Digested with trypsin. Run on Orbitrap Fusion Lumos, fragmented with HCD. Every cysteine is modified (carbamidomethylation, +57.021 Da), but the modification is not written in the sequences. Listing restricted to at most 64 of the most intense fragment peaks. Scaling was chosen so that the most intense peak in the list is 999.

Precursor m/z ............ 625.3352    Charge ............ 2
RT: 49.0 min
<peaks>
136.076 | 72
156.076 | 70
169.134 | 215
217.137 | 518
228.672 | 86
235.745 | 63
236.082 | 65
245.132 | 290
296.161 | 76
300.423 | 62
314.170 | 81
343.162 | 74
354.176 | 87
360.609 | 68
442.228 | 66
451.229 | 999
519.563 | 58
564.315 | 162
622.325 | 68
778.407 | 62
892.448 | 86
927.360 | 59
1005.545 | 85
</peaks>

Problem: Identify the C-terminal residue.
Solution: Histidine, symbol H.

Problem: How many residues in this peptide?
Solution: A total of 11 residues.

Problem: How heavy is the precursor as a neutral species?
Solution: Take the m/z, subtract 1.00728, multiply what remains by 2, and you get 1248.656 Da.

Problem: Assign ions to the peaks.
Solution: y4 = 451.229, a2 = 217.137, b2 = 245.132, y5 = 564.315, y3 = 354.176, y8 = 892.448, y9 = 1005.545, internal PPT = 296.161, internal IND = 343.162, y1 = 156.076, internal INDV = 442.228, y7 = 778.407

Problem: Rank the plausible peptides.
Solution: IMINDVLPPTH, almost certain, 99%

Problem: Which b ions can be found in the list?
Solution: b2.

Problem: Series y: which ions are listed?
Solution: y1, y3, y4, y5, y7, y8 and y9.